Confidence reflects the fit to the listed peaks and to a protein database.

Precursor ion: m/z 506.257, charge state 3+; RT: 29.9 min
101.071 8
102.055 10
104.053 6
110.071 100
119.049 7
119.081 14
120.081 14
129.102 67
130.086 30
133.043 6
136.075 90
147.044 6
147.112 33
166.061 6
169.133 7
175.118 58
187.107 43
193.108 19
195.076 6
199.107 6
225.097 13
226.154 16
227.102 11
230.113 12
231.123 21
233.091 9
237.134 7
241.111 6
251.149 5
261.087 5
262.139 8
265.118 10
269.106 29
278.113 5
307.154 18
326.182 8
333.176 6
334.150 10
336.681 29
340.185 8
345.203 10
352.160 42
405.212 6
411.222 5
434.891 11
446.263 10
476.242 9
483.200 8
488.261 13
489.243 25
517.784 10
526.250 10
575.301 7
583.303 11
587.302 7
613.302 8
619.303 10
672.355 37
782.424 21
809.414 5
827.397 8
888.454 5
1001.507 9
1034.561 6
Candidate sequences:
* DVHMPKHPELADK - 0.99
Modifications: none
Order not fixed by the main ion series: D1-V2, P5-K6
Peak assignments:
101.071 8 unknown
102.055 10 imm(E)
104.053 6 imm(M)
110.071 100 imm(H)
119.049 7 unknown
119.081 14 unknown
120.081 14 unknown
129.102 67 y1-H2O
130.086 30 y1-NH3
133.043 6 unknown
136.075 90 unknown
147.044 6 unknown
147.112 33 y1
166.061 6 unknown
169.133 7 unknown
175.118 58 unknown
187.107 43 a2
193.108 19 unknown
195.076 6 unknown
199.107 6 unknown
225.097 13 unknown
226.154 16 unknown
227.102 11 unknown
230.113 12 unknown
231.123 21 unknown
233.091 9 unknown
237.134 7 unknown
241.111 6 unknown
251.149 5 unknown
261.087 5 unknown
262.139 8 y2
265.118 10 unknown
269.106 29 unknown
278.113 5 unknown
307.154 18 unknown
326.182 8 unknown
333.176 6 y3
334.150 10 b3-H2O
336.681 29 y6^2
340.185 8 PEL internal
345.203 10 unknown
352.160 42 b3
405.212 6 y7^2
411.222 5 PELA internal
434.891 11 y11^3
446.263 10 y4
476.242 9 unknown
483.200 8 b4
488.261 13 unknown
489.243 25 unknown
517.784 10 y9^2
526.250 10 PELAD internal
575.301 7 y5
583.303 11 y10^2
587.302 7 unknown
613.302 8 unknown
619.303 10 unknown
672.355 37 y6
782.424 21 unknown
809.414 5 y7
827.397 8 b7-H2O
888.454 5 unknown
1001.507 9 unknown
1034.561 6 y9

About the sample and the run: Sample species: Homo sapiens. The proteins had been digested by trypsin. The technique used to fragment the peptides was HCD.